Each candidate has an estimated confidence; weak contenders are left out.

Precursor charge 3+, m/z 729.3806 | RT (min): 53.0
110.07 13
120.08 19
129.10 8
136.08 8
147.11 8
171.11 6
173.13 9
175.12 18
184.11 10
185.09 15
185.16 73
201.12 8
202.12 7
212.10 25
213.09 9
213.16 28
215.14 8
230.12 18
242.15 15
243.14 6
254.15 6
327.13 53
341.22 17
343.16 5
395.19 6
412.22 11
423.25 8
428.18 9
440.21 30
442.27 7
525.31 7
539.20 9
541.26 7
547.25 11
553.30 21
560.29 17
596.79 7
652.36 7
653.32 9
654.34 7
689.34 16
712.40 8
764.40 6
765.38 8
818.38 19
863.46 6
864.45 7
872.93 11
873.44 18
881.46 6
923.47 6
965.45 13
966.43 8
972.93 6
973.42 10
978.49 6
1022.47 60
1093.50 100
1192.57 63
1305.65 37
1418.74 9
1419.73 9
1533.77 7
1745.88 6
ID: VLQTPNDLLVAGFEEHTFR
Conf.: very strong
Other contenders: none close
Modifications: none; Monoisotopic mass: 2185.1168 Da; Bond coverage: 14 of 18; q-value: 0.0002; Source protein: ubiquitinyl hydrolase 1 (OTUB2, A0AAA9TLW8); Order taken from the database: V1-L2, P5-N6, H16-F18
Peaks accounted for:
110.07 13 = imm(H)
120.08 19 = imm(F)
129.10 8 = n/a
136.08 8 = n/a
147.11 8 = n/a
171.11 6 = int VA
173.13 9 = n/a
175.12 18 = y(1)
184.11 10 = int PN-CO
185.09 15 = n/a
185.16 73 = a(2)
201.12 8 = n/a
202.12 7 = int QT-CO
212.10 25 = int PN
213.09 9 = n/a
213.16 28 = b(2)
215.14 8 = n/a
230.12 18 = int QT
242.15 15 = int LQ
243.14 6 = n/a
254.15 6 = n/a
327.13 53 = int PND
341.22 17 = b(3)
343.16 5 = n/a
395.19 6 = n/a
412.22 11 = n/a
423.25 8 = n/a
428.18 9 = int TPND
440.21 30 = int PNDL
442.27 7 = b(4)
525.31 7 = n/a
539.20 9 = n/a
541.26 7 = n/a
547.25 11 = y(9)^2
553.30 21 = int PNDLL
560.29 17 = y(4)
596.79 7 = y(10)^2
652.36 7 = int PNDLLV
653.32 9 = n/a
654.34 7 = n/a
689.34 16 = y(5)
712.40 8 = n/a
764.40 6 = n/a
765.38 8 = n/a
818.38 19 = y(6)
863.46 6 = b(8)-H2O
864.45 7 = b(8)-NH3
872.93 11 = y(15)^2
873.44 18 = b(16)-H2O^2
881.46 6 = b(8)
923.47 6 = y(16)^2
965.45 13 = y(7)
966.43 8 = n/a
972.93 6 = n/a
973.42 10 = n/a
978.49 6 = y(17)-H2O^2
1022.47 60 = y(8)
1093.50 100 = y(9)
1192.57 63 = y(10)
1305.65 37 = y(11)
1418.74 9 = y(12)
1419.73 9 = n/a
1533.77 7 = y(13)
1745.88 6 = b(16)-H2O

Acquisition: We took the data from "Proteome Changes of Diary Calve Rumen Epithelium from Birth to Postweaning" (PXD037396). organism=Bos taurus. Recorded for this sample: strain: Holstein; material: rumen epithelium. Proteins were digested with trypsin. Fragmentation by HCD; spectra measured on Q Exactive HF.